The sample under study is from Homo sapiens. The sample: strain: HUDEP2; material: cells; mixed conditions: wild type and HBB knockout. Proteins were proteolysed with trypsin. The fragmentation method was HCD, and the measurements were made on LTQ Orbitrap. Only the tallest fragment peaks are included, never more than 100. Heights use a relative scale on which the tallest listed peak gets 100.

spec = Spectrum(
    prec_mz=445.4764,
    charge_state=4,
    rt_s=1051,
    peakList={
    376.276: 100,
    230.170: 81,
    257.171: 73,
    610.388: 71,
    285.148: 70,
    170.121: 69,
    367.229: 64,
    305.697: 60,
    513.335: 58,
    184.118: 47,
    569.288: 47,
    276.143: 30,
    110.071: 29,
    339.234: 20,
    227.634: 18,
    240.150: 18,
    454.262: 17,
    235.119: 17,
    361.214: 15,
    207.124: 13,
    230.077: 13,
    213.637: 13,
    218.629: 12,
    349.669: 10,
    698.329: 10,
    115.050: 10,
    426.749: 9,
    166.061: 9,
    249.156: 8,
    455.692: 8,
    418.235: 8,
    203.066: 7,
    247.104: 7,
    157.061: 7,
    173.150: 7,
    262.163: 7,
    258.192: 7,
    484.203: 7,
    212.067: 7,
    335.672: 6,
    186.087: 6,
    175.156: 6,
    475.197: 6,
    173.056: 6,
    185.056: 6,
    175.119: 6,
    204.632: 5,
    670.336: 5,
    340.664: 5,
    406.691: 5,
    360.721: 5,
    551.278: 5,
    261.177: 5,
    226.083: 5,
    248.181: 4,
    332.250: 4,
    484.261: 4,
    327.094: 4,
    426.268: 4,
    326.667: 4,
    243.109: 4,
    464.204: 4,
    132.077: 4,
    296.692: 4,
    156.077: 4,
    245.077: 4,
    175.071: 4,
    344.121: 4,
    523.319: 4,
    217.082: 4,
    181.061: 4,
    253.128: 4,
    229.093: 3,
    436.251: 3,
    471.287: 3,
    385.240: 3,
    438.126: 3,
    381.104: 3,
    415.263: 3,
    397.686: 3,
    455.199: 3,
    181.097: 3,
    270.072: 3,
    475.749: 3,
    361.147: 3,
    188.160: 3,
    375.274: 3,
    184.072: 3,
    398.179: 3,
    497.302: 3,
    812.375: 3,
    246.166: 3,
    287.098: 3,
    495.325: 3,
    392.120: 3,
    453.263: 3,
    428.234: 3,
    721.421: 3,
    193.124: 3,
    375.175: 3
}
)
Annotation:
- 110.071: H immonium
- 115.050: int GG
- 173.056: int DG
- 175.071: int SD-CO
- 184.118: b1²⁺
- 185.056: int SD-H2O
- 186.087: int GQ
- 203.066: int SD
- 207.124: int PH-CO
- 217.082: int DE-CO
- 218.629: b2-H2O²⁺
- 227.634: b2²⁺
- 230.077: int ND
- 230.170: whole tag
- 235.119: int PH
- 243.109: int GGQ
- 245.077: int DE
- 257.171: y2²⁺
- 276.143: b3-H2O²⁺
- 285.148: b3²⁺
- 287.098: int NDG
- 305.697: y3²⁺
- 339.234: a1
- 340.664: b4-H2O²⁺
- 344.121: int NDGG
- 349.669: b4²⁺
- 361.214: y4-NH3²⁺
- 367.229: b1
- 376.276: y1
- 397.686: b5-H2O²⁺
- 398.179: b5-NH3²⁺
- 406.691: b5²⁺
- 418.235: y6-NH3²⁺
- 426.268: a2
- 426.749: y6²⁺
- 436.251: b2-H2O
- 454.262: b2
- 455.199: b6-H2O²⁺
- 455.692: b6-NH3²⁺
- 464.204: b6²⁺
- 475.749: y7-NH3²⁺
- 484.203: b7-NH3²⁺
- 484.261: y7²⁺
- 495.325: y2-H2O
- 513.335: y2
- 551.278: b3-H2O
- 569.288: b3
- 610.388: y3
- 670.336: a4
- 698.329: b4
- 721.421: y4-NH3
- 812.375: b5
First choice: [TMT6plex]-HSDENDGGQPHK[TMT6plex]
Confidence: 99%
Modified residues: a TMT 6/10/11-plex tag on the N-terminus and a TMT 6/10/11-plex tag on K12
Formula: C68[13C]8H117N21[15N]2O26
Matched intensity: 77%
Residues whose order the peaks leave open: G7-Q9